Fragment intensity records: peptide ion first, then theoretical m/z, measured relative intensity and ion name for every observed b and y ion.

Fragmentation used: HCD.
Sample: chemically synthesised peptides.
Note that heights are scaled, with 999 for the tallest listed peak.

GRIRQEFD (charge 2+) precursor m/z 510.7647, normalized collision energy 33
* 134.045 -> 188 (y1)
* 214.130 -> 153 (b2)
* 242.161 -> 153 (b4++)
* 281.113 -> 364 (y2)
* 306.190 -> 129 (b5++)
* 370.712 -> 999 (b6++)
* 404.203 -> 24 (y6++)
* 444.246 -> 282 (b7++)
* 483.315 -> 118 (b4)
* 538.214 -> 24 (y4)
* 694.315 -> 153 (y5)
* 807.400 -> 317 (y6)

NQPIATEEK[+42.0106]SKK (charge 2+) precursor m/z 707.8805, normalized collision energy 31
* 147.113 -> 20 (y1)
* 243.109 -> 400 (b2)
* 275.208 -> 10 (y2)
* 340.162 -> 50 (b3)
* 362.240 -> 30 (y3)
* 453.246 -> 20 (b4)
* 481.761 -> 30 (y8++)
* 532.345 -> 40 (y4)
* 538.303 -> 30 (y9++)
* 586.830 -> 829 (y10++)
* 650.859 -> 10 (y11++)
* 661.388 -> 50 (y5)
* 790.430 -> 50 (y6)
* 891.478 -> 160 (y7)
* 962.515 -> 360 (y8)
* 1075.599 -> 90 (y9)
* 1172.652 -> 999 (y10)

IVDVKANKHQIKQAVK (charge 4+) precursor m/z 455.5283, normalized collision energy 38
* 147.113 -> 999 (y1)
* 213.160 -> 246 (b2)
* 246.181 -> 338 (y2)
* 317.218 -> 246 (y3)
* 407.761 -> 31 (y7++)
* 416.247 -> 15 (b11+++)
* 445.277 -> 261 (y4)
* 464.953 -> 277 (y12+++)
* 476.290 -> 277 (y8++)
* 497.975 -> 230 (y13+++)
* 536.318 -> 169 (y14+++)
* 540.338 -> 154 (y9++)
* 567.325 -> 46 (b10++)
* 569.341 -> 123 (y15+++)
* 573.372 -> 292 (y5)
* 597.359 -> 169 (y10++)
* 623.867 -> 338 (b11++)
* 632.878 -> 645 (y11++)
* 686.456 -> 246 (y6)
* 687.914 -> 31 (b12++)
* 696.925 -> 476 (y12++)
* 746.460 -> 92 (y13++)
* 803.973 -> 77 (y14++)
* 814.515 -> 200 (y7)
* 951.573 -> 215 (y8)
* 1079.668 -> 31 (y9)
* 1193.711 -> 15 (y10)
* 1264.748 -> 31 (y11)

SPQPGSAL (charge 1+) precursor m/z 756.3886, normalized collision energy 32
* 185.092 -> 30 (b2)
* 290.171 -> 30 (y3)
* 313.151 -> 230 (b3)
* 347.193 -> 20 (y4)
* 410.203 -> 30 (b4)
* 444.245 -> 999 (y5)
* 467.225 -> 40 (b5)
* 572.304 -> 30 (y6)
* 625.294 -> 50 (b7)
* 669.357 -> 20 (y7)

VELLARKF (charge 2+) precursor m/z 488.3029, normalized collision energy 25
* 166.086 -> 80 (y1)
* 229.118 -> 749 (b2)
* 294.181 -> 30 (y2)
* 342.202 -> 240 (b3)
* 374.247 -> 490 (y6++)
* 405.763 -> 50 (b7++)
* 438.769 -> 310 (y7++)
* 450.282 -> 60 (y3)
* 455.286 -> 40 (b4)
* 521.319 -> 390 (y4)
* 634.404 -> 490 (y5)
* 682.425 -> 40 (b6)
* 747.488 -> 999 (y6)
* 810.520 -> 30 (b7)
* 876.530 -> 190 (y7)

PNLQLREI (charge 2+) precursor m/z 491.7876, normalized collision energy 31
* 132.102 -> 60 (y1)
* 212.103 -> 599 (b2)
* 325.187 -> 190 (b3)
* 361.719 -> 30 (b6++)
* 417.246 -> 170 (y3)
* 426.240 -> 20 (b7++)
* 453.246 -> 40 (b4)
* 530.330 -> 370 (y4)
* 658.388 -> 440 (y5)
* 771.472 -> 709 (y6)
* 851.473 -> 90 (b7)
* 885.515 -> 999 (y7)

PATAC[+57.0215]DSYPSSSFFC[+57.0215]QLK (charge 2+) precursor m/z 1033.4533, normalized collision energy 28
* 147.113 -> 30 (y1)
* 169.097 -> 70 (b2)
* 260.197 -> 40 (y2)
* 270.145 -> 130 (b3)
* 341.182 -> 90 (b4)
* 388.255 -> 40 (y3)
* 501.213 -> 70 (b5)
* 548.286 -> 110 (y4)
* 616.240 -> 200 (b6)
* 695.354 -> 70 (y5)
* 703.272 -> 80 (b7)
* 842.423 -> 50 (y6)
* 866.335 -> 220 (b8)
* 929.455 -> 70 (y7)
* 949.408 -> 20 (y16++)
* 963.388 -> 10 (b9)
* 1016.487 -> 60 (y8)
* 1050.420 -> 10 (b10)
* 1103.519 -> 60 (y9)
* 1137.452 -> 20 (b11)
* 1200.572 -> 999 (y10)
* 1224.484 -> 10 (b12)
* 1363.635 -> 110 (y11)
* 1371.552 -> 10 (b13)
* 1450.667 -> 100 (y12)
* 1518.621 -> 10 (b14)
* 1565.694 -> 60 (y13)
* 1725.725 -> 40 (y14)
* 1796.762 -> 20 (y15)

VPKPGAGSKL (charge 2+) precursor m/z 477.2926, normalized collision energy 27
* 132.102 -> 20 (y1)
* 197.128 -> 150 (b2)
* 260.197 -> 30 (y2)
* 315.184 -> 30 (y7++)
* 325.223 -> 160 (b3)
* 379.232 -> 230 (y8++)
* 404.250 -> 20 (y4)
* 411.745 -> 150 (b9++)
* 422.276 -> 10 (b4)
* 427.758 -> 909 (y9++)
* 475.287 -> 10 (y5)
* 532.309 -> 50 (y6)
* 550.335 -> 20 (b6)
* 629.362 -> 999 (y7)
* 694.388 -> 60 (b8)
* 757.457 -> 260 (y8)
* 822.483 -> 30 (b9)
* 854.509 -> 210 (y9)